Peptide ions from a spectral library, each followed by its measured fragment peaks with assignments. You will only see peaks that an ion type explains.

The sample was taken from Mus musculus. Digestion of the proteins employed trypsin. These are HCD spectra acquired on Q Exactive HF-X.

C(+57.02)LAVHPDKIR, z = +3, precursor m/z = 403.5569
110.072 <699> <Imm-H>
133.043 <284> <a1+>
175.119 <306> <y1+>
200.140 <480> <y3-NH3++>
246.127 <842> <a2+>
274.122 <140> <b2+>
314.693 <373> <y5++>
345.160 <129> <b3+>
374.217 <103> <y6-H2O++>
383.222 <597> <y6++>
397.556 <144> <parent-H2O+++>
416.300 <182> <y3+>
432.757 <81> <y7++>
468.275 <527> <y8++>
524.817 <251> <y9++>
628.379 <1000> <y5+>
660.331 <140> <b6-H2O+>
765.435 <108> <y6+>
Probability: 99%

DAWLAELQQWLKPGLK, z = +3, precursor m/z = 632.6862
101.072 <66> <Imm-Q>
129.102 <237> <y1-H2O+>
147.113 <107> <y1+>
159.077 <210> <a2+>
159.092 <1000> <Imm-W>
187.070 <105> <b2+>
201.087 <79> <int. AE>
260.197 <127> <y2+>
314.172 <71> <int. LAE>
373.148 <155> <b3+>
414.273 <324> <y4+>
540.808 <64> <y9-NH3++>
542.368 <115> <y5+>
655.455 <100> <y6+>
670.389 <93> <y11++>
705.907 <367> <y12++>
762.457 <281> <y13++>
841.521 <127> <y7+>
855.485 <97> <y14++>
969.603 <100> <y8+>
Probability: 99%

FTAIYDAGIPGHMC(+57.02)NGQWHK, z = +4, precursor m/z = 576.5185
101.072 <101> <Imm-Q>
104.053 <163> <Imm-M>
110.072 <282> <Imm-H>
120.081 <505> <Imm-F>
129.103 <541> <y1-H2O+>
130.086 <69> <y1-NH3+>
136.076 <431> <Imm-Y>
147.113 <197> <y1+>
159.092 <137> <Imm-W>
221.129 <232> <a2+>
231.114 <164> <b2-H2O+>
242.150 <547> <int. AGI>
249.124 <110> <b2+>
284.170 <117> <y2+>
292.139 <95> <int. PGH>
302.151 <175> <b3-H2O+>
320.161 <62> <b3+>
451.195 <164> <y11+++>
599.251 <164> <y9++>
627.765 <98> <y10++>
667.785 <115> <y11-NH3++>
676.293 <1000> <y11++>
711.332 <75> <b6+>
796.858 <94> <y14++>
839.397 <63> <b8+>
854.380 <71> <y15++>
935.906 <70> <y16++>
1060.434 <120> <y8+>
1351.584 <88> <y11+>
Probability: 99%